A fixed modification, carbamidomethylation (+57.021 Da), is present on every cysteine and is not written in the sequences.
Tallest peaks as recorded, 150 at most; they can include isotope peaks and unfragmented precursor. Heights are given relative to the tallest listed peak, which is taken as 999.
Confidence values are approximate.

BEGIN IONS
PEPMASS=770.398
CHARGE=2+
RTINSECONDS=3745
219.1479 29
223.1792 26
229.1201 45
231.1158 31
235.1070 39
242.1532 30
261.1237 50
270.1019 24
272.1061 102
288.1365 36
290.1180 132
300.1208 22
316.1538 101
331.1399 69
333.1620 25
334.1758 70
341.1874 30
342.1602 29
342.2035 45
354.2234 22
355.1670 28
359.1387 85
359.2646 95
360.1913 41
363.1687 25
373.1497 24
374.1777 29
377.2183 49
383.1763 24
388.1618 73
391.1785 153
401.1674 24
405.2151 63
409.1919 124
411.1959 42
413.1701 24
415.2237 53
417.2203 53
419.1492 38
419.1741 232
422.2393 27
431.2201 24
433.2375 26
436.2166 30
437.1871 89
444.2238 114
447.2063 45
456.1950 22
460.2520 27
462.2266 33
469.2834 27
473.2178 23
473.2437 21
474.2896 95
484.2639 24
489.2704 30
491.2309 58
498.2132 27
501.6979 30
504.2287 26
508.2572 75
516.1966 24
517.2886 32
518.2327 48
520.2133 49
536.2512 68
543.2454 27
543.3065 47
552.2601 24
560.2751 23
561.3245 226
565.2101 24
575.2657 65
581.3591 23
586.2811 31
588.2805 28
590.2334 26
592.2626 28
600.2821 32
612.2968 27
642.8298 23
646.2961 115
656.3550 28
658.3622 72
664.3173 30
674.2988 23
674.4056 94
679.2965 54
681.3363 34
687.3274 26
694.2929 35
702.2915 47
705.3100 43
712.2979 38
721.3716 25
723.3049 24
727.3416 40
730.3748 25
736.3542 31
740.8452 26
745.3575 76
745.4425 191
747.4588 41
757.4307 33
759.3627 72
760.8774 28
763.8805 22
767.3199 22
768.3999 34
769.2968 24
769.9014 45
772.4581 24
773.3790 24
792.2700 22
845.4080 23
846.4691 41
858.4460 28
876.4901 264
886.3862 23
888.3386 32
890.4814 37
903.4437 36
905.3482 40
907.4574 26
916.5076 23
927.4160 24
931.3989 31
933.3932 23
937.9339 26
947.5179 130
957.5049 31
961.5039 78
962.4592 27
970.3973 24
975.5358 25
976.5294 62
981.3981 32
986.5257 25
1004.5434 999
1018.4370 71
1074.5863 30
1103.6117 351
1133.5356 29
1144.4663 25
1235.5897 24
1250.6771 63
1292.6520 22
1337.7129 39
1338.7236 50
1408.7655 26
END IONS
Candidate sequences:
1. MASFVGAMAISDLVK, probability 0.99
Elemental formula: C68H114N16O20S2 | Calculated mass: 1538.7837 Da | Matched intensity: 48% | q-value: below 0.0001 | Source protein: T-complex protein 1 subunit beta (CCT2, Q940P8) | Residues: 21-35 | Organism: Arabidopsis thaliana
Fragment ions:
y3	359.2646
y4	474.2896
y5	561.3245
y6	674.4056
y7	745.4425
y8	876.4901
y9	947.5179
y10	1004.5434
y11	1103.6117
y12	1250.6771
y13	1337.7129
y14	1408.7655
b3	290.1180
b4	437.1871
b5	536.2512
b7	664.3173
y5-H2O	543.3065
y10-H2O	986.5257
b3-H2O	272.1061
b4-H2O	419.1741
b5-H2O	518.2327
b6-H2O	575.2657
b7-H2O	646.2961
a4	409.1919
a5	508.2572
int(DL)	229.1201
int(SF)	235.1070
int(SFV)	334.1758
int(ASFV)	405.2151
y13 13C	1338.7236

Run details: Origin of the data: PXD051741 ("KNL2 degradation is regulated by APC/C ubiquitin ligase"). Organism: Arabidopsis thaliana. Sample details: extract: IgG bead affinity purification, in-gel tryptic digest. Enzyme used for proteolysis: trypsin. Which instrument? maXis.